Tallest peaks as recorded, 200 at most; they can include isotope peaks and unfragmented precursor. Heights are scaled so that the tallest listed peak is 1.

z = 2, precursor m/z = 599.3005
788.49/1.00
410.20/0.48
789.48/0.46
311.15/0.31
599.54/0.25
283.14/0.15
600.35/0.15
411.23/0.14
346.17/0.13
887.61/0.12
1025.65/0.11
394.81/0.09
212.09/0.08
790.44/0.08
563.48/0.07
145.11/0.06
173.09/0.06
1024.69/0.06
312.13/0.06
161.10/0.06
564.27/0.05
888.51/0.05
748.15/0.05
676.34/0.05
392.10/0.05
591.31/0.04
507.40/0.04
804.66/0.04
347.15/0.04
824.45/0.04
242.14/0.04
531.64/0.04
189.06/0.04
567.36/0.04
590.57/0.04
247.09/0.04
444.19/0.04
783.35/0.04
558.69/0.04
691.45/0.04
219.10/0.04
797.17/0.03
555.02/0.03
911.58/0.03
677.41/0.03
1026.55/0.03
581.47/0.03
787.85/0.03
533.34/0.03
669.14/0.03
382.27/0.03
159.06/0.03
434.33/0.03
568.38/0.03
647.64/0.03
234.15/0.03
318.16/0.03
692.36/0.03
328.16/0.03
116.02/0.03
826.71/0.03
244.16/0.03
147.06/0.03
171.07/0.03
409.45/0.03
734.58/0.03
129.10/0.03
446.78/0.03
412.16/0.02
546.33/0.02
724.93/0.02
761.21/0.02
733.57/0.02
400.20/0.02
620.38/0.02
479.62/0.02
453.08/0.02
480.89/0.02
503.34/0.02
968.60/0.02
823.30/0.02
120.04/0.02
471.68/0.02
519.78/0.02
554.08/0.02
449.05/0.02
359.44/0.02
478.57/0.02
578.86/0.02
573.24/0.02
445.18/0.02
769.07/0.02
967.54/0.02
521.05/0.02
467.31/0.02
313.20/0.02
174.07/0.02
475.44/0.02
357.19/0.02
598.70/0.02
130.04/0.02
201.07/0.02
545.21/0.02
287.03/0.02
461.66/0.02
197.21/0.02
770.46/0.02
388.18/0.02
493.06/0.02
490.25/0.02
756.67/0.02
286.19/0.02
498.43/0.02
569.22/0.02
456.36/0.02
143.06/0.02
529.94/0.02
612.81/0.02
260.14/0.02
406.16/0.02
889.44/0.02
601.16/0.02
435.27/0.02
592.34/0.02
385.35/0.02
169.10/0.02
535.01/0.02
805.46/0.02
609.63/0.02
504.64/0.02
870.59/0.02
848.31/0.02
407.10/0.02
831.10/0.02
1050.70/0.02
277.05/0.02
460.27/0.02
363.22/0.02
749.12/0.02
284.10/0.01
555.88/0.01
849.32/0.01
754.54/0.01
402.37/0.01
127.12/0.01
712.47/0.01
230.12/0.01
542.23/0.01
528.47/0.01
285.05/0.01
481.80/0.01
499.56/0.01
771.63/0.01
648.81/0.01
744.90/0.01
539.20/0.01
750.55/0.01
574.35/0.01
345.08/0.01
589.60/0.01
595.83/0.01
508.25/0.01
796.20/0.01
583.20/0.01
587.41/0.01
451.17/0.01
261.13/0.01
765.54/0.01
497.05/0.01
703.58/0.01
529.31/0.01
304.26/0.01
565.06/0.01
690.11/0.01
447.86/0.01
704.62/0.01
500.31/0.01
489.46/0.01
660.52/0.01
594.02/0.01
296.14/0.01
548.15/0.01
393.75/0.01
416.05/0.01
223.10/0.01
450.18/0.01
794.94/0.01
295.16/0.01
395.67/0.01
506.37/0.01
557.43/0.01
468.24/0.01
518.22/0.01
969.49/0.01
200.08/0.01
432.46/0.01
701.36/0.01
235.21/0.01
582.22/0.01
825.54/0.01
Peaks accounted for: y6 at 620.38 | y7^2 at 346.17 | y8 at 788.49 | y8^2 at 394.81 | y9 at 887.61 | b2 at 311.15 | b3 at 410.20 | y2-H2O at 244.16 | a1 at 120.04 | a2 at 283.14 | a3 at 382.27 | b3 13C at 411.23 | y8 13C at 789.48 | y9 13C at 888.51
Assignment: M(+15.99)YVPAITGSSR
Certainty: 98%
Formula: C51H84N14O17S | Calculated monoisotopic mass: 1196.5860 Da | Mass error: +0.4 ppm | Intensity explained: 39% | Bond coverage: 4 of 10 | Protein match: Alpha-glucan phosphorylase (Ccel_2215, B8I4Q3) | Residues: 706-716 | Organism: Ruminiclostridium cellulolyticum | Stretches of unproven order: M1-Y2, I6-R11

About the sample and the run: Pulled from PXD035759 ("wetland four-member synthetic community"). Sample conditions: organism: Ruminiclostridium cellulolyticum + Desulfovibrio vulgaris + Methanospirillum hungatei + Methanosaeta concilii; strain: H10 + Hildenborough + JF-1 + GP6; material: cells (quad-culture cell pellet); medium: modified VM medium with 10 g/L cellulose. Proteolytic enzyme: trypsin. Fragment spectra were generated by HCD and measured on LTQ Orbitrap Elite. MS2 resolution: low (0.5 m/z tolerance).